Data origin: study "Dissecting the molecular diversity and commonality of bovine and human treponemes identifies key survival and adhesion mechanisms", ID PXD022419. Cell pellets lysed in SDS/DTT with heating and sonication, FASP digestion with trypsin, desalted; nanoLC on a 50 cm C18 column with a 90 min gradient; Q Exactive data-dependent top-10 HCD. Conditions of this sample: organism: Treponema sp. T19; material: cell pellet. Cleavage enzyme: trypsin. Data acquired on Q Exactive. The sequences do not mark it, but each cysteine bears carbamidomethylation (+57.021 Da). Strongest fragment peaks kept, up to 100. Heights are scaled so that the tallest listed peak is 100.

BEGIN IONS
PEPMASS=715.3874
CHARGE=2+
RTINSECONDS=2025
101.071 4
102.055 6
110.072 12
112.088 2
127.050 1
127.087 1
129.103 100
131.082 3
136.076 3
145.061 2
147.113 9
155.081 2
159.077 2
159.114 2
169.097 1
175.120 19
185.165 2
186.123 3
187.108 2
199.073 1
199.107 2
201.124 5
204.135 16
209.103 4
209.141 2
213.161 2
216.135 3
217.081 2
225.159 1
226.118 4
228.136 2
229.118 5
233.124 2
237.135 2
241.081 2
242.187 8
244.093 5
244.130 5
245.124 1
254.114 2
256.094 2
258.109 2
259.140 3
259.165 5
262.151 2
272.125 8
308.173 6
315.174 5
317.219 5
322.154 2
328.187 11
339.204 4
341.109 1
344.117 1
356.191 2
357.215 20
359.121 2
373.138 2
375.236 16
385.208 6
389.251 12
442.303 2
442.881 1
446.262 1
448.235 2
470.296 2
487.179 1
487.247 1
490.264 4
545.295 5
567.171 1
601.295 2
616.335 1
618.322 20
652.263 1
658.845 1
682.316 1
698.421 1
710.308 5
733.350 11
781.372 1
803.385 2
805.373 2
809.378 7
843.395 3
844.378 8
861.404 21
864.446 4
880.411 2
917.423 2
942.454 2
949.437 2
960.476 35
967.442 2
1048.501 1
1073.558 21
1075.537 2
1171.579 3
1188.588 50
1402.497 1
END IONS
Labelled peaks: 175.120 = y1; 262.151 = y2; 375.236 = y3; 490.264 = y4; 618.322 = y5; 733.350 = y6; 861.404 = y7; 960.476 = y8; 1073.558 = y9; 1188.588 = y10; 658.845 = y11^2+; 242.187 = b2; 357.215 = b3; 470.296 = b4; 245.124 = y2-NH3; 601.295 = y5-NH3; 843.395 = y7-H2O; 844.378 = y7-NH3; 225.159 = b2-NH3; 339.204 = b3-H2O; 442.303 = a4; 185.165 = int(IV-CO); 201.124 = int(LS); 213.161 = int(IV); 216.135 = int(KD-CO); 228.136 = int(VQ); 229.118 = int(DI); 244.093 = int(QD); 244.130 = int(KD); 328.187 = int(DIV); 359.121 = int(DQD); 487.179 = int(QDQD); 101.071 = Imm-Q; 112.088 = Imm-R-NH3
Ranked matches:
  LKDIVQDQDLSR, 99%
Modifications: none
Elemental formula: C60H104N18O22
Calculated monoisotopic mass: 1428.7573 Da
Intensity explained: 50%
Cleavages seen: 11 of 11
Order not shown by the fragments: none
Probably co-isolated: GSEEVAHVASVSANNDQEIGK, charge 3, m/z 714.34; its peaks: 145.061 = b2; 147.113 = y1; 204.135 = y2; 317.219 = y3; 446.262 = y4; 710.308 = b7; 809.378 = b8